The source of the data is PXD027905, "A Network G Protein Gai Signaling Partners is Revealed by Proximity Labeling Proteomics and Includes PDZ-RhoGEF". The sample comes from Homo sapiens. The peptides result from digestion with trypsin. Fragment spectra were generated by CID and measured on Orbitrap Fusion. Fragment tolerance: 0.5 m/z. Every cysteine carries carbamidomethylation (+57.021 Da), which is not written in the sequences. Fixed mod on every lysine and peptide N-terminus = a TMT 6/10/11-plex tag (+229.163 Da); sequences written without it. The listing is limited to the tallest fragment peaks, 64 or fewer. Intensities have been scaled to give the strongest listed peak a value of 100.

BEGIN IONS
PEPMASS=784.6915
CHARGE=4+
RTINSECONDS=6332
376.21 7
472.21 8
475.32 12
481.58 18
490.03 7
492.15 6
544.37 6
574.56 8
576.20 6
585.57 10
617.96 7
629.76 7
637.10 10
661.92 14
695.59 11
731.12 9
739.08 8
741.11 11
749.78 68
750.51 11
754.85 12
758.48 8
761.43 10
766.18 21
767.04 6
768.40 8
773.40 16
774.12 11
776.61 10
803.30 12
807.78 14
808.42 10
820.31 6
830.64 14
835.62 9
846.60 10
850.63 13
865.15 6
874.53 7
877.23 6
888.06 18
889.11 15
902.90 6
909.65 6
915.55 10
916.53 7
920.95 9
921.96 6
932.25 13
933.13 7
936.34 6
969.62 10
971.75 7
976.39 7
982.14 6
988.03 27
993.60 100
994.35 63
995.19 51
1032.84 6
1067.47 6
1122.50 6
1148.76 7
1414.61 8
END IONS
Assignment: IEENSLKEEESIEGEKEVK, probability 99%
Mods: only the fixed ones
Calculated monoisotopic mass: 3134.7370 Da
Intensity explained: 24%
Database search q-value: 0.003
Species: Homo sapiens
Observed mass: 3134.737 Da
Ions assigned: 376.21 = y1+ +K, 475.32 = y2+ +V, 481.58 = y4++ +KE, 574.56 = y6++ +GE, 695.59 = y8++ +IE, 739.08 = y9++ +S, 803.30 = y10++ +E, 741.11 = y13+++ +KEE, 472.21 = b2+ +IE, 915.55 = b6+, 637.10 = b7++ +K, 766.18 = b9++ +EE, 830.64 = b10++ +E, 888.06 = b17+++, 920.95 = b18+++ +V, 865.15 = b11-H2O++, 932.25 = y18+++ or y12++, 916.53 = b6+ 13C